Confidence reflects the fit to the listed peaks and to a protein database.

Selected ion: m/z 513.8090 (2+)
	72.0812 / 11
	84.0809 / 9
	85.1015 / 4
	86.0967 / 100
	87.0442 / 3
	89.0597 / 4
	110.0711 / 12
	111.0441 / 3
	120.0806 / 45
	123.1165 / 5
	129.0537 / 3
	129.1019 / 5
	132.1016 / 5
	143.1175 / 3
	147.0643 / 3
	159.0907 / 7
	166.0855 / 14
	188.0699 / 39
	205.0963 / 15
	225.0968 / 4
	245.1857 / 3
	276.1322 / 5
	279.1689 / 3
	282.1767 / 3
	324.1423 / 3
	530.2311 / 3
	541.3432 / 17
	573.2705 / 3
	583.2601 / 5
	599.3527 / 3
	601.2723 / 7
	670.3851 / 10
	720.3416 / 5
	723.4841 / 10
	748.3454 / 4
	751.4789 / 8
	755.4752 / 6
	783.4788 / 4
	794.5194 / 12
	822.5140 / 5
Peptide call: RSILAPLAW (confident)
Mods: none
Bonds covered: 5 of 8
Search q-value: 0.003
From protein: Nurim (NRM, Q8IXM6)
Location: 57-65
Observed mass: 1025.603 Da
Ion assignments:
205.10 → y1
276.13 → y2
670.39 → y6
783.48 → y7
541.34 → b5
751.48 → b7
822.51 → b8
723.48 → a7
794.52 → a8
86.10 → imm(L/I)
159.09 → imm(W)

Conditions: Sampled organism(s): Homo sapiens. The sample: material: kidney tumour tissue; clinical group: renal cell carcinoma; extract: HLA class I immunopeptides (W6/32 immunoprecipitation); fraction: 9. No protease step here; the peptides were measured undigested. Instrument: Q Exactive HF.